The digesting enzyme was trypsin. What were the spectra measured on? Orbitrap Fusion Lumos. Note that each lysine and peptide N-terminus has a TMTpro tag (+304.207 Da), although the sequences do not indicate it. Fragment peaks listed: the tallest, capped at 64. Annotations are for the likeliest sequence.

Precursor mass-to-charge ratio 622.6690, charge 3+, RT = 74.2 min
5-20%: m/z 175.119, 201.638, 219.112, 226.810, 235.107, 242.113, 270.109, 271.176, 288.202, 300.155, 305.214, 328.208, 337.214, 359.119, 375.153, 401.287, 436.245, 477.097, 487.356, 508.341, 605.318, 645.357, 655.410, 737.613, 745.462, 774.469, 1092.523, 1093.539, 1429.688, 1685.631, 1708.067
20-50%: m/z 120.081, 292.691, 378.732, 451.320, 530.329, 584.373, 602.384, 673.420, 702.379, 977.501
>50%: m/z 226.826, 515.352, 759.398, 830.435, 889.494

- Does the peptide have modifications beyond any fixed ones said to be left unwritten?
  Negative.

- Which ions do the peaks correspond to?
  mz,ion
175.119,y1
288.202,y2
401.287,y3
530.329,y4
645.357,y5
702.379,y6
759.398,y7
830.435,y8
977.501,y9
1092.523,y10
515.352,b2
602.384,b3
673.420,b4
774.469,b5
889.494,b6
271.176,y2-NH3
584.373,b3-H2O
655.410,b4-H2O
487.356,a2
219.112,int. FA
359.119,int. GGDE
375.153,int. SATD
120.081,immonium F
305.214,cleaved tag

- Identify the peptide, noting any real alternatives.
  PISATDFAGGDEIIR
Reliability: secure

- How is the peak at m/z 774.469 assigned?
  The signal at m/z 774.469 corresponds to b5, namely the first 5 residues (PISAT), charge 1+.

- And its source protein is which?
  PorV/PorQ family protein (Bd3145, Q6MIL0), residues 201 to 215.

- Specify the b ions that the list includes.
  b2, b3, b4, b5 and b6.

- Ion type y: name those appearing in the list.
  y1, y2, y3, y4, y5, y6, y7, y8, y9 and y10.